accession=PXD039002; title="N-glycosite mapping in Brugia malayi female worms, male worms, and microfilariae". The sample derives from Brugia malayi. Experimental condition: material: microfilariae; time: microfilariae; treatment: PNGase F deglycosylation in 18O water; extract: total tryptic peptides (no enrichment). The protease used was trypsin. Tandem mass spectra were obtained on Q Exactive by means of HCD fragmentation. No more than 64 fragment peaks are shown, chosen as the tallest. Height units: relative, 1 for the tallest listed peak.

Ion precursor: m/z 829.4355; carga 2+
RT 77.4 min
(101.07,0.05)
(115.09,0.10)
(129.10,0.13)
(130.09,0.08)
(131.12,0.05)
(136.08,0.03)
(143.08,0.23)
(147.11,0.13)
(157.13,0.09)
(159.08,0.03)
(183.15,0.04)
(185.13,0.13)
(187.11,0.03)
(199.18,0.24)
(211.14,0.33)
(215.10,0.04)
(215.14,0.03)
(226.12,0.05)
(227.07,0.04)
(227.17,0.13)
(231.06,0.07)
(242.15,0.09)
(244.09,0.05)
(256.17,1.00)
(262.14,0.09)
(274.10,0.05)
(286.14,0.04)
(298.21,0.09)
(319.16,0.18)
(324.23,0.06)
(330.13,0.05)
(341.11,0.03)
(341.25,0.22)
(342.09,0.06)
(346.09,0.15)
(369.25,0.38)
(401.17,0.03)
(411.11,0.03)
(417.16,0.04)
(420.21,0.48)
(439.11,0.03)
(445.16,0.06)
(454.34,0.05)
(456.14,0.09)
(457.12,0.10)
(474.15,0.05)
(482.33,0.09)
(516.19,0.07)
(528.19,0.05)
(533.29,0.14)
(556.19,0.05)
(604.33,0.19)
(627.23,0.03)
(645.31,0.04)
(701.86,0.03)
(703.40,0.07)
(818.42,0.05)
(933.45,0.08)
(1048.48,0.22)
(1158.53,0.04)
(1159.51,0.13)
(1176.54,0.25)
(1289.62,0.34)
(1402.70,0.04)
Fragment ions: y1 = 147.11, y2 = 262.14, y3 = 319.16, y4 = 420.21, y5 = 533.29, y6 = 604.33, y7 = 703.40, y8 = 818.42, y9 = 933.45, y10 = 1048.48, y11 = 1176.54, y12 = 1289.62, y12^2 = 645.31, y13 = 1402.70, y13^2 = 701.86, b2 = 143.08, b3 = 256.17, b4 = 369.25, b5 = 482.33, y1-18 = 129.10, y1-17 = 130.09, y11-18 = 1158.53, y11-17 = 1159.51, a2 = 115.09, a4 = 341.25, a5 = 454.34, int(AL-28) = 157.13, int(TG) = 159.08, int(AL) = 185.13, int(DV-28) = 187.11, int(LI-28) = 199.18, int(DV) = 215.10, int(IT) = 215.14, int(LI) = 227.17, int(DD) = 231.06, int(LQ) = 242.15, int(QD) = 244.09, int(TGD) = 274.10, int(DVA) = 286.14, int(ALI) = 298.21, int(DDV) = 330.13, int(DDD) = 346.09, int(DDVA) = 401.17, int(DDDV) = 445.16, int(QDDD) = 474.15, imm Q = 101.07
Candidates:
  AALILQDDDVAITGDK - confident
Chemical formula: C71H120N18O27
Matched intensity: 84%
Bond coverage: 14 of 15
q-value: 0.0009
Cleavage: one end was not made by the enzyme